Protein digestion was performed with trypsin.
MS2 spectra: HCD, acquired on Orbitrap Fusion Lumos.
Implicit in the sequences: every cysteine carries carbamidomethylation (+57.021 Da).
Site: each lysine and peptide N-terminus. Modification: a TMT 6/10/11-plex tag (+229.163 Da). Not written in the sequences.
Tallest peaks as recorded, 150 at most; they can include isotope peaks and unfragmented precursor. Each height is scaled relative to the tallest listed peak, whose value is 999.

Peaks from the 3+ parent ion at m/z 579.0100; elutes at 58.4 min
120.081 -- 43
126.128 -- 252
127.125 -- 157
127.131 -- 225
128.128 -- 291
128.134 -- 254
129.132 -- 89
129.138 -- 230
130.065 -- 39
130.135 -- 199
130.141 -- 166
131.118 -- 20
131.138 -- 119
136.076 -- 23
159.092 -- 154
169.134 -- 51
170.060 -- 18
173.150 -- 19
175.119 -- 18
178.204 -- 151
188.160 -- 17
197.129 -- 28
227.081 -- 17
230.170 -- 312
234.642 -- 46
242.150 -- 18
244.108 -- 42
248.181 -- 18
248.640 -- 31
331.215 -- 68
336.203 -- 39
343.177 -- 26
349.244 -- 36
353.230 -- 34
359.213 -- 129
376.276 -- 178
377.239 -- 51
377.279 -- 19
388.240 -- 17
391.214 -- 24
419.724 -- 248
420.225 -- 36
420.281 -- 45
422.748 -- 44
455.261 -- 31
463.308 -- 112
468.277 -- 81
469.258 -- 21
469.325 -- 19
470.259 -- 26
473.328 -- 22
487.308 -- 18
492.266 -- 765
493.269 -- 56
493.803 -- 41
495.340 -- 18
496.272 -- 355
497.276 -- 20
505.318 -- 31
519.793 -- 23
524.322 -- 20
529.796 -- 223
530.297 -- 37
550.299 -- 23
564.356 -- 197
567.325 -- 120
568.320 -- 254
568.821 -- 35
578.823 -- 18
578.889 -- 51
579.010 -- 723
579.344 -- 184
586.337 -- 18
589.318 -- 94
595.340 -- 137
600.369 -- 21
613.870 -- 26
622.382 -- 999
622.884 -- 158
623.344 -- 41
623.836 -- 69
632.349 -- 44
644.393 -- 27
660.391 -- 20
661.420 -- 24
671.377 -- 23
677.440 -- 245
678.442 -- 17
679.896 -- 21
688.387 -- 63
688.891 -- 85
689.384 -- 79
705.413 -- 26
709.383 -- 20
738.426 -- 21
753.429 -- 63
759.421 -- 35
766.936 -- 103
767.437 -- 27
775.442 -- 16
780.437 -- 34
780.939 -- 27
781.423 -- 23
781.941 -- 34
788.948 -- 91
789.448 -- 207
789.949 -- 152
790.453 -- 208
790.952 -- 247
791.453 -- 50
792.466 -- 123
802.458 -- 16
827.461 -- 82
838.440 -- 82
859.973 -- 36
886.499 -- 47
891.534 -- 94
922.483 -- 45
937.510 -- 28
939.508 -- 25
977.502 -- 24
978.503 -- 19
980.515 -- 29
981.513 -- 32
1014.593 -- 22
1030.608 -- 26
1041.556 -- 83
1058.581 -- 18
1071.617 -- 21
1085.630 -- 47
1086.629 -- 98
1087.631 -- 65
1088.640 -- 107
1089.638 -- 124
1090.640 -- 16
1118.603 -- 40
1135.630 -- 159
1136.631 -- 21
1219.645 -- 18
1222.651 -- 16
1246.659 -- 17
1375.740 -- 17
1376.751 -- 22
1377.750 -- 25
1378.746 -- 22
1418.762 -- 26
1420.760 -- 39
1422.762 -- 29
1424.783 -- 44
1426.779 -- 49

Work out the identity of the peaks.
376.276 = y1 +K; 463.308 = y2 +S; 564.356 = y3 +T; 677.440 = y4 +I; 792.466 = y5 +D; 891.534 = y6 +V; 524.322 = y7^2+ +R; 622.382 = y9^2+ +PV; 679.896 = y10^2+ +D; 377.239 = b1 +F; 492.266 = b2 +D; 589.318 = b3 +P; 688.387 = b4 +V; 422.748 = b5^2+ +R; 1058.581 = b7 +VD; 529.796 = b7^2+; 586.337 = b8^2+ +I; 775.442 = y5-NH3; 1030.608 = y7-NH3; 613.870 = y9-NH3^2+; 827.461 = b5-NH3; 1041.556 = b7-NH3; 671.377 = b10-H2O^2+; 349.244 = a1; 660.391 = a4; 579.010 = p^3+; 169.134 = internal PV-CO; 197.129 = internal PV; 353.230 = internal PVR; 567.325 = internal PVRVD; 120.081 = imm. F; 230.170 = whole tag; 126.128 = tag reporter; 127.125 = tag reporter; 127.131 = tag reporter; 128.128 = tag reporter; 128.134 = tag reporter; 129.132 = tag reporter; 129.138 = tag reporter; 130.135 = tag reporter; 130.141 = tag reporter; 131.138 = tag reporter; 377.279 = y1 iso1; 493.269 = b2 iso1; 530.297 = b7^2+ iso1; 579.344 = p^3+ iso1; 622.884 = y9^2+ iso1; 678.442 = y4 iso1

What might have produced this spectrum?
FDPVRVDITSK [very high]
Looks chimeric with: EHVWGVLQPVYDREK [z=4] - 496.272 = b2; 505.318 = y2; 595.340 = b3; 661.420 = y3; 781.423 = b4; 838.440 = b5; 937.510 = b6; 939.508 = y5; 1135.630 = y7